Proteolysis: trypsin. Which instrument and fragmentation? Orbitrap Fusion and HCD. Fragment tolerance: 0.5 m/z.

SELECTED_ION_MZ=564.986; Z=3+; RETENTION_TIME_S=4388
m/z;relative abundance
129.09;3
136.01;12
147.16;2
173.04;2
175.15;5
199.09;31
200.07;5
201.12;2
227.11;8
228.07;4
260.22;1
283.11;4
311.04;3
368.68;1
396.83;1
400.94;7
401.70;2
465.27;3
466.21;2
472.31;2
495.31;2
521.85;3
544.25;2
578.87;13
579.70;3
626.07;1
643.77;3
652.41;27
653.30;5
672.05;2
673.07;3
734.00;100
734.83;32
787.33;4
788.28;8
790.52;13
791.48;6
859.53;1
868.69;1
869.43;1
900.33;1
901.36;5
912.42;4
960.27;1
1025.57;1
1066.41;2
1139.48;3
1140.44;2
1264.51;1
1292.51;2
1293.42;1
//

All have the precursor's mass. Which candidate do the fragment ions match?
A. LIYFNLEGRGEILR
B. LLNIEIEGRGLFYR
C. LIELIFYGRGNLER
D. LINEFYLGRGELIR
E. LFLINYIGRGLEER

A fits best.

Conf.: near certain, 99%
Peak identities: 734.00 y12²⁺; 199.09 a2; 652.41 y11²⁺; 790.52 y13²⁺; 578.87 y10²⁺; 136.01 immonium Y; 227.11 b2; 400.94 y7²⁺; 175.15 y1; 912.42 y8-NH3; 521.85 y9²⁺; 465.27 y8²⁺; 1139.48 y10-NH3; 1140.44 y10-NH3 isotope